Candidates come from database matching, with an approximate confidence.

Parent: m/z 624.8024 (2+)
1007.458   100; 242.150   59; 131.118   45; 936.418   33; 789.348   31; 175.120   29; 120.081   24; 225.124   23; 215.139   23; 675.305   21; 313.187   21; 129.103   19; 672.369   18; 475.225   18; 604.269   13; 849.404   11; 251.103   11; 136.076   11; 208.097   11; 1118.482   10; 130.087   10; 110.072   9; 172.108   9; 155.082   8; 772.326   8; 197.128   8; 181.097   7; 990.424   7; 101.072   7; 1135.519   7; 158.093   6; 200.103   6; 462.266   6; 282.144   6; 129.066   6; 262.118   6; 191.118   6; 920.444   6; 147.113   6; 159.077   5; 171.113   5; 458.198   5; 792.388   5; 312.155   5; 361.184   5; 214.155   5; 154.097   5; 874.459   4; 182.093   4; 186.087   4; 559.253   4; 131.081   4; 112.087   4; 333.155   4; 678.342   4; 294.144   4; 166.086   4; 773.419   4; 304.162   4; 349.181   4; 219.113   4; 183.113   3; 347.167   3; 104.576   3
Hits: {"IQAFNAENGER": "high"}
Mods: none; Error: +0.6 ppm; Explained intensity: 63%; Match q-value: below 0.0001; From protein: Outer membrane protein assembly factor BamB (bamB, A0ABR4RC21); Precursor neutral mass: 1247.590 Da
What each peak is: 101.072 immonium Q; 112.087 immonium R-NH3; 120.081 immonium F; 158.093 y1-NH3; 172.108 int(QA-CO); 175.120 y1; 186.087 int(NA); 191.118 int(AF-CO); 200.103 int(QA); 214.155 a2; 219.113 int(AF); 225.124 b2-NH3; 242.150 b2; 262.118 int(FN); 304.162 y2; 313.187 b3; 333.155 int(AFN); 361.184 y3; 458.198 y4-NH3; 475.225 y4; 559.253 y10-H2O^2+; 604.269 y5; 675.305 y6; 772.326 y7-NH3; 789.348 y7; 936.418 y8; 990.424 y9-NH3; 1007.458 y9; 1118.482 y10-NH3; 1135.519 y10
Likely also present: EISAGNTDLSSR, charge 2, m/z 625.31; its peaks: 349.181 y3; 462.266 y4; 678.342 y6; 792.388 y7; 849.404 y8; 920.444 y9

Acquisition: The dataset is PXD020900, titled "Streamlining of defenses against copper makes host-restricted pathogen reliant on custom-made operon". Sample organism: Bordetella bronchiseptica. The sample: material: cells; medium: Stainer-Scholte medium. Enzymatic digestion was performed using trypsin. The mass spectrometer was Q Exactive.